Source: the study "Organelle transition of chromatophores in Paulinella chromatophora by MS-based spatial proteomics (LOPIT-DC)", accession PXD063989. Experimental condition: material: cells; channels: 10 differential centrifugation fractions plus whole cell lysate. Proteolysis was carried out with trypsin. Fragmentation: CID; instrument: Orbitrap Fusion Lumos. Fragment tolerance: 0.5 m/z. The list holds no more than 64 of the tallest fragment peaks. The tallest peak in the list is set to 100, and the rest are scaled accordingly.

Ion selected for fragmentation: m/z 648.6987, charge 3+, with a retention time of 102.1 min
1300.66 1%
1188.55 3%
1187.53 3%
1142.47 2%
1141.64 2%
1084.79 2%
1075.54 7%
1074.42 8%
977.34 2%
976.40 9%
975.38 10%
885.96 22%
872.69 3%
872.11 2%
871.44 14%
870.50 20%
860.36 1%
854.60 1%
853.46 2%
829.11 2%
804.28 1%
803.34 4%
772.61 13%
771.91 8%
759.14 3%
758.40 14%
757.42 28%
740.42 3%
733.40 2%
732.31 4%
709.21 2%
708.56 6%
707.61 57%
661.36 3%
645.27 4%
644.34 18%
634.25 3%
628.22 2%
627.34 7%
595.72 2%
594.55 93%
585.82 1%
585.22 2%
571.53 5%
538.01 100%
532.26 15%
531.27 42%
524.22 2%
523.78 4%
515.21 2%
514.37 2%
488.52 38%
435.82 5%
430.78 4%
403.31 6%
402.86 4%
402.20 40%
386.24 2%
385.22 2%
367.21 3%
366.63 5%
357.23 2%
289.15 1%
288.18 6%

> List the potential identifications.
1) [+229.1629]-VNAM[+15.9949]AAGDVILLENIR, 99%

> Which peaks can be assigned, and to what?
y2 (288.18), y3-NH3 (385.22), y3 (402.20), y7++ (435.82), b8++ (488.52), b3 (514.37), y4 (531.27), y4 isotope (532.26), b9++ (538.01), y10++ (571.53), b10++ (594.55), y5-NH3 (627.34), y5-NH3 isotope (628.22), y5 (644.34), y5 isotope (645.27), b4 (661.36), b12++ (707.61), b5 (732.31), b5 isotope (733.40), y6-NH3 (740.42), y6 (757.42), y6 isotope (758.40), b13++ (771.91), b6 (803.34), b6 isotope (804.28), b14++ (829.11), y7 (870.50), y7 isotope (871.44), b15++ (885.96), b8 (975.38), b9 (1074.42), b9 isotope (1075.54), y10 (1141.64), b10 (1187.53), b11 (1300.66)

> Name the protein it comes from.
Phosphoglycerate kinase (pgk, B1X4C3), residues 107 to 122.

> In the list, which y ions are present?
y2, y3, y4, y5, y6, y7 and y10.

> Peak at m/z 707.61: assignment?
The ion observed at m/z 707.61 is b12++. It represents the first 12 residues (VNAMAAGDVILL), charge 2+.

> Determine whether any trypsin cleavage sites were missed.
Zero missed sites.